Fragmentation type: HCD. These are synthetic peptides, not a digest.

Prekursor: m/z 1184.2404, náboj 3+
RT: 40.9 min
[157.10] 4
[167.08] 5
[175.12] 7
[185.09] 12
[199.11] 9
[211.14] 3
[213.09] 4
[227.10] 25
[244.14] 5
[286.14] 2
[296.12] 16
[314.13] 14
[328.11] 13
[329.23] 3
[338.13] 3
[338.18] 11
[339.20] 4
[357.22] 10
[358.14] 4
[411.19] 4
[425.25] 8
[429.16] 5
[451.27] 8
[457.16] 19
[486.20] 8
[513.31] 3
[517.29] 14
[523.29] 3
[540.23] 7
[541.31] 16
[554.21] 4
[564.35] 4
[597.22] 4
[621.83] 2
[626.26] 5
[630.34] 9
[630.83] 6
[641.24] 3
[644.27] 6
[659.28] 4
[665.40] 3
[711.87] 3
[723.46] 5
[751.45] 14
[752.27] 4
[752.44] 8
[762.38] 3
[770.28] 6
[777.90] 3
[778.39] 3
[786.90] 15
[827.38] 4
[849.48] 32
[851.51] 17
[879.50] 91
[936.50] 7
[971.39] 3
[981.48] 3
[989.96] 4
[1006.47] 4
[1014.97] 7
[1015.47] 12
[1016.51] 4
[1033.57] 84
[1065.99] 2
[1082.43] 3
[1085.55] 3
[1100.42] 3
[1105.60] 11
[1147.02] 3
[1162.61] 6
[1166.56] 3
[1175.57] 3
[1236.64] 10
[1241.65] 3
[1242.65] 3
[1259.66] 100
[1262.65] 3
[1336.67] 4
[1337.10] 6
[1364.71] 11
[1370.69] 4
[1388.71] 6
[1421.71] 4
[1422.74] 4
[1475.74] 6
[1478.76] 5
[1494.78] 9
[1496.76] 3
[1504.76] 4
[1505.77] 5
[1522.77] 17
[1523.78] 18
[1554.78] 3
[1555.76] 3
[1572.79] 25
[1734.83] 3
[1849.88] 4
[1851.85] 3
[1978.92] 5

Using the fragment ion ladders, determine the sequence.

Precursor neutral mass is 3549.699 Da (m/z 1184.2404, charge state 3+).

From a start of water plus a proton (19.018), the y ions read from the C-terminal end:
y1 175.12: +156.10 = R
y2 338.18: +163.06 = Y
y3 451.27: +113.09 = L/I
y4 564.35: +113.08 = L/I
y5 665.40: +101.05 = T
y6 752.44: +87.04 = S
y7 849.48: +97.04 = P
y8 936.50: +87.02 = S
y9 1033.57: +97.07 = P
y10 1162.61: +129.04 = E
y11 1259.66: +97.05 = P
y12 1388.71: +129.05 = E
y13 1475.74: +87.03 = S
y14 1572.79: +97.05 = P
From the final y ion to the whole peptide (MH+): 1977.92 = a gap of unknown composition

b series read N-terminus first; origin at a proton (1.007):
b2 244.14: +243.13 = tentatively D + K, or R + S, order unknown
b3 357.22: +113.08 = L/I
b5 541.31: +184.09 = tentatively P + S, order unknown
b7 751.45: +210.14 = tentatively L/I + P, order unknown
b8 879.50: +128.05 = Q
b10 1105.60: +226.10 = tentatively E + P, order unknown
b11 1236.64: +131.04 = M
b12 1364.71: +128.07 = Q
b14 1522.77: +158.06 = tentatively A + S, or G + T, order unknown
b16 1734.83: +212.06 = tentatively D + P, order unknown
b17 1849.88: +115.05 = D
b18 1978.92: +129.04 = E

What the steps support is [243.13 Da]L[184.09 Da][210.14 Da]Q[226.10 Da]MQ[158.06 Da][212.06 Da]DEPSEPEPSPSTLLYR; they leave the rest open. L stands for leucine or isoleucine, which have the same mass.

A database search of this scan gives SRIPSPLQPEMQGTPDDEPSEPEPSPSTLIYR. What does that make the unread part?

SR accounts for the 243.13 gap (calc. 243.133).
PS accounts for the 184.09 gap (calc. 184.085).
PL accounts for the 210.14 gap (calc. 210.137).
PE accounts for the 226.10 gap (calc. 226.095).
GT accounts for the 158.06 gap (calc. 158.069).
PD accounts for the 212.06 gap (calc. 212.080).
Peptide mass: 3549.693 Da (calculated).

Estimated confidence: confident, 99%
Annotation:
mz,ion
1259.66,y11+
879.50,b8+
1033.57,y9+
849.48,y7+
1572.79,y14+
227.10,int PE
457.16,int PDDE
1523.78,b14+ isotope
851.51,a8+
1522.77,b14+
541.31,b5+
296.12,int TPD-H2O
786.90,y14++
751.45,b7+
517.29,y9++
314.13,int TPD
328.11,int PDD
1015.47,y18++ isotope
185.09,int PS
338.18,y2+
1364.71,b12+
1105.60,b10+
357.22,b3+
1236.64,b11+
199.11,int TP
1494.78,a14+
630.34,y11++
486.20,int QPEM
425.25,y7++
752.44,y6+
451.27,y3+
540.23,int PSEPE
936.50,y8+
1014.97,y18++
175.12,y1+
644.27,int PEMQGT
1475.74,y13+
1162.61,y10+
1388.71,y12+
723.46,a7+
167.08,int PS-H2O
429.16,int TPDD
244.14,b2+
1978.92,b18+
1505.77,b14-H2O+ isotope
1849.88,b17+
989.96,b18++
1421.71,b13+
157.10,int PS-CO
213.09,int PD
1006.47,y18-NH3++
564.35,y4+
1370.69,y12-H2O+
554.21,int PDDEP
1504.76,b14-H2O+
411.19,int PSEP
358.14,int PEM
778.39,y14-NH3++
523.29,b5-H2O+
1242.65,y11-NH3+
513.31,a5+
665.40,y5+
211.14,int IP
329.23,a3+
641.24,int PDDEPS
1554.78,y14-H2O+
1734.83,b16+
777.90,y14-H2O++
1555.76,y14-NH3+
1241.65,y11-H2O+
621.83,y11-NH3++